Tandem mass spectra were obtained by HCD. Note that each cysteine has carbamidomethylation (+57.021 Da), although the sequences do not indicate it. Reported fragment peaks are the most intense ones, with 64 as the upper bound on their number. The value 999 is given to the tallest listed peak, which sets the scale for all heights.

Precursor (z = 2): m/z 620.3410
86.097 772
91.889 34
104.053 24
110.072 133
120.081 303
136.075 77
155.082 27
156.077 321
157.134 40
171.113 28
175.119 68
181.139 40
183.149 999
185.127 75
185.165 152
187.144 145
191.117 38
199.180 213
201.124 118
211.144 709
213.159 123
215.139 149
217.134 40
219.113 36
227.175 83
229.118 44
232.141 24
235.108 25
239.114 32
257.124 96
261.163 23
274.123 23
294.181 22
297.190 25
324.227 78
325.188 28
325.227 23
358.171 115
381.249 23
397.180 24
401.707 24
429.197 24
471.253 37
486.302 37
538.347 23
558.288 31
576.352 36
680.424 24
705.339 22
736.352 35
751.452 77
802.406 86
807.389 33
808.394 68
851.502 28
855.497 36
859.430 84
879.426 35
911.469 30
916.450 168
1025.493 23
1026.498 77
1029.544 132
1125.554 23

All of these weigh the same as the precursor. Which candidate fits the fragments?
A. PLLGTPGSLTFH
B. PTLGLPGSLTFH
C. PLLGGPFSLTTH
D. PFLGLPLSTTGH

C = PLLGGPFSLTTH.

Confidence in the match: almost certain, 99%
Assignments:
156.077	y1
257.124	y2
358.171	y3
471.253	y4
558.288	y5
802.406	y7
401.707	y7²⁺
859.430	y8
916.450	y9
1029.544	y10
211.144	b2
324.227	b3
381.249	b4
239.114	y2-H2O
183.149	a2
155.082	int. GP
171.113	int. LG
187.144	int. LT-CO
199.180	int. LL-CO
201.124	int. SL
215.139	int. LT
227.175	int. LL
235.108	int. FS
325.188	int. LGGP
86.097	immonium L/I
110.072	immonium H
120.081	immonium F